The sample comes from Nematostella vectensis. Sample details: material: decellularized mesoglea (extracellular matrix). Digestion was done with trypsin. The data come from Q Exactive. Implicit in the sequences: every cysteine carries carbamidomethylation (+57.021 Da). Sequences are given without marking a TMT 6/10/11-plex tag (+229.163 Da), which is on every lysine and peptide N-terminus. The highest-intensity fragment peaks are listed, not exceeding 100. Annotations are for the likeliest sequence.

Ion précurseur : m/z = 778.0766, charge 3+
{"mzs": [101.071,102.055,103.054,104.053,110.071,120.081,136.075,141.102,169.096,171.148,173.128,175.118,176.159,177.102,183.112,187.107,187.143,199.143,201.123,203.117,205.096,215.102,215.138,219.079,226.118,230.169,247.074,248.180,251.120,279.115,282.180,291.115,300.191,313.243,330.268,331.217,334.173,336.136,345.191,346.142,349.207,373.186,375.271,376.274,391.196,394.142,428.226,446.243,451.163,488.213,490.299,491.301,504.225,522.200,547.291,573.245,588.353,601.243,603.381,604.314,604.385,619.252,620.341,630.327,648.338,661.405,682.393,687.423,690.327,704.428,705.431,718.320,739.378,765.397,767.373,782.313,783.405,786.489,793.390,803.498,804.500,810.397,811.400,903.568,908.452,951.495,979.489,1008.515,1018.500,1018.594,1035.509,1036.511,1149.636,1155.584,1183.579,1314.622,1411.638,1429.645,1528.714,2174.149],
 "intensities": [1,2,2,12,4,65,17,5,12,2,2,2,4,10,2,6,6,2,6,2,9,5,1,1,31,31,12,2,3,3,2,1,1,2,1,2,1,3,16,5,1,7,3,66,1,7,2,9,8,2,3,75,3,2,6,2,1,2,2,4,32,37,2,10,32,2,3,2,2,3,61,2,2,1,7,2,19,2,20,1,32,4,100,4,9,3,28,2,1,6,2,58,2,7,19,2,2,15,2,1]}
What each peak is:
104.053	immonium M
120.081	immonium F
136.075	immonium Y
141.102	int PA-CO
169.096	int PA
171.148	int VV-CO
173.128	int VT-CO
177.102	int GF-CO
183.112	int VT-H2O
187.107	int DV-CO
187.143	int TI-CO
199.143	int VV
201.123	int VT
205.096	int GF
215.102	int DV
215.138	int TI
219.079	int MD-CO
226.118	int PAG
230.169	cleaved tag
247.074	int MD
251.120	int FM-CO
279.115	int FM
282.180	int VVT-H2O
300.191	int VVT
331.217	b1
336.136	int GFM
346.142	int MDV
373.186	int PAGF
376.274	y1
394.142	int FMD
446.243	b2
451.163	int GFMD
491.301	y2
504.225	int PAGFM
547.291	b3
604.385	y3
619.252	int PAGFMD
620.341	a4
630.327	b4-H2O
648.338	b4
687.423	y4-H2O
705.431	y4
783.405	a5
786.489	y5-H2O
793.390	b5-H2O
804.500	y5
811.400	b5
903.568	y6
908.452	b6
951.495	a7
979.489	b7
1008.515	a8
1018.500	b8-H2O
1018.594	y7
1036.511	b8
1149.636	y8
1155.584	a9
1183.579	b9
1314.622	b10
1411.638	b11-H2O
1429.645	b11
1528.714	b12
ID: TDTTYPAGFMDVVTIDK
Probability: 99%
Modifications: only the fixed ones | Calculated mass: 2331.2074 Da | Mass error: +0.2 ppm | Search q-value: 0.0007 | From protein: 40S ribosomal protein S4 (NEMVEDRAFT_v1g173646, A7SRV8) | Protein positions: 78-94 | Residues whose order the peaks leave open: none